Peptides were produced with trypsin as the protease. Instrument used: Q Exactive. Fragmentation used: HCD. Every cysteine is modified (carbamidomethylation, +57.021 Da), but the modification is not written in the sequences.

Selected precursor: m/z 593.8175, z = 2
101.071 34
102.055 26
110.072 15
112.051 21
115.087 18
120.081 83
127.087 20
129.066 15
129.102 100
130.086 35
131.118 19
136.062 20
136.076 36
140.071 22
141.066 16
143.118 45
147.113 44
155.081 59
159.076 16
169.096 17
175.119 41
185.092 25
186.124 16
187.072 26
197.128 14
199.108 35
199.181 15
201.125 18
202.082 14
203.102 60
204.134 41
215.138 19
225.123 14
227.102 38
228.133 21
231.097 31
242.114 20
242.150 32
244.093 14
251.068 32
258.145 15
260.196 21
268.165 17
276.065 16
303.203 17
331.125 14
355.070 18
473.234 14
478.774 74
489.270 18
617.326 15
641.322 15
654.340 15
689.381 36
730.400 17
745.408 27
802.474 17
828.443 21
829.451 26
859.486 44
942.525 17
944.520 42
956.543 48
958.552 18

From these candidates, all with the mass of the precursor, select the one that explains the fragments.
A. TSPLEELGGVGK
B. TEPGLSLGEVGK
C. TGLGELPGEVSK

B (TEPGLSLGEVGK).

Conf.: 99%
Peaks accounted for: 102.055 imm E; 129.102 y1-18; 130.086 y1-17; 147.113 y1; 186.124 y2-18; 203.102 a2; 204.134 y2; 231.097 b2; 258.145 internal GLS; 268.165 internal PGL; 303.203 y3; 478.774 y10(2+); 489.270 y5; 689.381 y7; 802.474 y8; 859.486 y9; 956.543 y10